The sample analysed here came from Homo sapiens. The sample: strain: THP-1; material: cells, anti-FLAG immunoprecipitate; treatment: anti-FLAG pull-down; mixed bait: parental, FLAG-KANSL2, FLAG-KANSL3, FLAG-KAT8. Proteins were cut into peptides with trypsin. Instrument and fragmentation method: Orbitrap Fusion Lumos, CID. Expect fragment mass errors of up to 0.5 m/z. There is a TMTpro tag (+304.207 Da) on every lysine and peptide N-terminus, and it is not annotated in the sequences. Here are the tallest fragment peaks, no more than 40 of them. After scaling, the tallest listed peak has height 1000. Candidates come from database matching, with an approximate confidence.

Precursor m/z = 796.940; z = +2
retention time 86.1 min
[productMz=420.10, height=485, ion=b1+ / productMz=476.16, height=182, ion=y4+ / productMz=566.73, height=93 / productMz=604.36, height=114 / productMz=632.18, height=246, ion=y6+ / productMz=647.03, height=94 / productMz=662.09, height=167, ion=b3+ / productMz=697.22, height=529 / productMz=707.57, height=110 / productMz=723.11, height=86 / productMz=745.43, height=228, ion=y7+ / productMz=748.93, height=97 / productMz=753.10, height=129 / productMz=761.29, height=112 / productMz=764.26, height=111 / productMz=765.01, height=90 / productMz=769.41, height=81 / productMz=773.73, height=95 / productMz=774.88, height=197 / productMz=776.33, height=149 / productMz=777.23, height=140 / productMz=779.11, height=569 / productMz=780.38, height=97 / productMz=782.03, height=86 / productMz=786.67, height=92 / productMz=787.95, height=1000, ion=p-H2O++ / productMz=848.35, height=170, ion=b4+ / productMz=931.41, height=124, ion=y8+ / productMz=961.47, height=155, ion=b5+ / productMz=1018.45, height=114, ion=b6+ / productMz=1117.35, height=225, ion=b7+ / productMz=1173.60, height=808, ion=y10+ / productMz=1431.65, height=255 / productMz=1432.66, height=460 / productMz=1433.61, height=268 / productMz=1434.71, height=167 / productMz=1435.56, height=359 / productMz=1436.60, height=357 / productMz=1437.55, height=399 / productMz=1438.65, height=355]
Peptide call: DNQWLGVTLSR
Certainty: 0.99
Close rivals: none
Formula: C64[13C]7H114N18[15N]2O21; Matched intensity: 41%; Taxon: Homo sapiens; Precursor neutral mass: 1591.865 Da; Order taken from the database: N2-Q3, T8-R11